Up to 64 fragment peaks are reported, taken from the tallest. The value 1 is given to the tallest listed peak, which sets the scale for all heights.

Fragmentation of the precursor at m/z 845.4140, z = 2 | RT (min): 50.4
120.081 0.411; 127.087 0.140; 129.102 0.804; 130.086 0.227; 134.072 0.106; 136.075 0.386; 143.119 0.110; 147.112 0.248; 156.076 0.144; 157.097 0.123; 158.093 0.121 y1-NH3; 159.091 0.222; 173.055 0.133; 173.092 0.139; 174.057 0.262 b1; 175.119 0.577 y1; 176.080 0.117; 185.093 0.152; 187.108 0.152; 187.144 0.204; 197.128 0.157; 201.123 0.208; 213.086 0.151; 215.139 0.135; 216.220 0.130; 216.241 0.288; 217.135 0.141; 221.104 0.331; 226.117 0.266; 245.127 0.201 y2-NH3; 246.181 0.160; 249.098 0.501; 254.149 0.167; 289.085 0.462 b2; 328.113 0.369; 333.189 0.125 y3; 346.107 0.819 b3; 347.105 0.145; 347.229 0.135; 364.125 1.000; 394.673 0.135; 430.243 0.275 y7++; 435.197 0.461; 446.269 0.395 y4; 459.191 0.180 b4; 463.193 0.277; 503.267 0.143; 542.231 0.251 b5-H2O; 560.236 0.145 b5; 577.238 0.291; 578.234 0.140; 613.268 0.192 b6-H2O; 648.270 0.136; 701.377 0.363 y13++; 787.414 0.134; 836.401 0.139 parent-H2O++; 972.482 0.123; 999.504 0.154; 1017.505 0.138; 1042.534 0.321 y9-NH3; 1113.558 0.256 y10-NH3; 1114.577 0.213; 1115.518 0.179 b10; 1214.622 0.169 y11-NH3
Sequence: (+42.01)-MDGLTAAEQRELASR, 0.99
PTMs: acetylation on the N-terminus; Cleavages seen: 10 of 14; Stretches of unproven order: A6-E8, Q9-R10, A13-S14

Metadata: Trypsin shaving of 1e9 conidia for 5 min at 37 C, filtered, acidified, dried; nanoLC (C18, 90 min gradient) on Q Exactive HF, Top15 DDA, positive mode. Recorded for this sample: material: conidial surface peptides (trypsin shaving); medium: potato dextrose agar. Cleavage enzyme: trypsin. The peptides were measured on Q Exactive HF.